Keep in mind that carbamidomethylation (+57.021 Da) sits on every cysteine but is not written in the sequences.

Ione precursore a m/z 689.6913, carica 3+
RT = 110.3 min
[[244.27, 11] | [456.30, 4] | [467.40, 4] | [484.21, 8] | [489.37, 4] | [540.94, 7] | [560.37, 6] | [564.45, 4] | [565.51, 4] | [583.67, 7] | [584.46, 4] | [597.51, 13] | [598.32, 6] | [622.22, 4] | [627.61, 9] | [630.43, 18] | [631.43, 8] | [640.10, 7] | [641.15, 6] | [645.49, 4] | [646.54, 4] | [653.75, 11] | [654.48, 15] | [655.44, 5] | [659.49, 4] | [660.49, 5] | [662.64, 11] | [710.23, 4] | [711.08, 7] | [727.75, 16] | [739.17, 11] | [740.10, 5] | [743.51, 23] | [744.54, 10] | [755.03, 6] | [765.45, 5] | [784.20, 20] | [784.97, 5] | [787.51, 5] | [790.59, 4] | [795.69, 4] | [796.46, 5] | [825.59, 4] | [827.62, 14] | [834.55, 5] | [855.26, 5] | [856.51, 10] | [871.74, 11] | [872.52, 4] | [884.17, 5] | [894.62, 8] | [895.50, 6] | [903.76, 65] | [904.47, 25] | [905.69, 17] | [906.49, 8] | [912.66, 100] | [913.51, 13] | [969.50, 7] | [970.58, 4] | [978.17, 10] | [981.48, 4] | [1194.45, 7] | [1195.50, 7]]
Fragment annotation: 244.27 y2 +PK; 630.43 y6; 743.51 y7 +L; 856.51 y8 +I; 627.61 y11 2+ +HM(+15.99)L; 727.75 y13 2+ +AE; 784.20 y14 2+ +L; 662.64 b11 2+; 855.26 b15 2+; 912.66 b16 2+ +D; 484.21 b4-NH3; 796.46 b7-H2O; 739.17 b13-H2O 2+; 903.76 b16-H2O 2+; 597.51 b10-H2O 2+ or b5-NH3; 631.43 y6 isotope; 744.54 y7 isotope
Rank 1: QEGWLAEHM(+15.99)LILGITDPK [high, 99%]
Mods: oxidation on M9
Calculated monoisotopic mass: 2066.0507 Da
Precursor error: +0.7 ppm
Matched intensity: 52%
Backbone bonds with an ion: 8 of 17
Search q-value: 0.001
Organism: Drosophila melanogaster
Observed mass: 2066.052 Da

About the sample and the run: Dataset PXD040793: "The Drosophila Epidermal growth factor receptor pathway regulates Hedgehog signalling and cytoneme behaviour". This one is from Drosophila melanogaster. Conditions of this sample: material: whole larvae; genotype: act-Gal4, Gal80ts > UAS-Ihog-RFP; treatment: RFP-Trap pull-down of Ihog-RFP; time: 18 h transgene expression; extract: RFP-Trap immunoprecipitate. The protease here was trypsin. Instrument and fragmentation method: LTQ Orbitrap Velos, CID. Low-resolution MS/MS; allow 0.5 m/z on fragment masses.